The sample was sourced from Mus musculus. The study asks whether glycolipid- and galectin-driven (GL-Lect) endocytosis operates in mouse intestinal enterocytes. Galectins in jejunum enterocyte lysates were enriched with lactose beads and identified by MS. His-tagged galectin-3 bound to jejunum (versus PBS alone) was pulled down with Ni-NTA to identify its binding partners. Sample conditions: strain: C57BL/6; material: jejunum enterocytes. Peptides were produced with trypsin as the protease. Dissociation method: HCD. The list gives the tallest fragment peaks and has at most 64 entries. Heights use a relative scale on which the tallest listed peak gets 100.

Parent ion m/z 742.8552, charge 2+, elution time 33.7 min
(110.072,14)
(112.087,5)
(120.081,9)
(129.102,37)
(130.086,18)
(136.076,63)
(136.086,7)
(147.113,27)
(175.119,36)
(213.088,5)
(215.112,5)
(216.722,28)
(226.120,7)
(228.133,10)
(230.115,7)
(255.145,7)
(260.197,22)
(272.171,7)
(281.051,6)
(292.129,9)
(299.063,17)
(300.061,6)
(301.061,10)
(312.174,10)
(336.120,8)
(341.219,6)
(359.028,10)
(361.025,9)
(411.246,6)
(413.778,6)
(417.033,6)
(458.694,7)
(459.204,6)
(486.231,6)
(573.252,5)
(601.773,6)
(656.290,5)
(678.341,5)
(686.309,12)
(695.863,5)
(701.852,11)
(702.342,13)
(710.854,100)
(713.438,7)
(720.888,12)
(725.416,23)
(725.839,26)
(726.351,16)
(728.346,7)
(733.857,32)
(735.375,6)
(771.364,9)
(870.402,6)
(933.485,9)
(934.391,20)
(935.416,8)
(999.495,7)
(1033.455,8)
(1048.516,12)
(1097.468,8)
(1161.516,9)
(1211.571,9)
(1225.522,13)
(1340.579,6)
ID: [+42.0106]-SRAEAETM[+15.9949]YQIK (prob. 0.80); another sequence or form (prob. 0.20)
Observed mass: 1483.696 Da
Fragment matches: y1 at 147.113, y2 at 260.197, y8 at 999.495, y11++ at 678.341, b4 at 486.231, b6 at 686.309, b8 at 934.391, b9 at 1097.468, b10 at 1225.522, y1-H2O at 129.102, y1-NH3 at 130.086, b8-CH4SO at 870.402, b8-H2O++ at 458.694, b9-CH4SO at 1033.455, b10-CH4SO at 1161.516, prec-CH4SO++ at 710.854, prec-H2O++ at 733.857, imm(R-NH3) at 112.087, imm(Y) at 136.076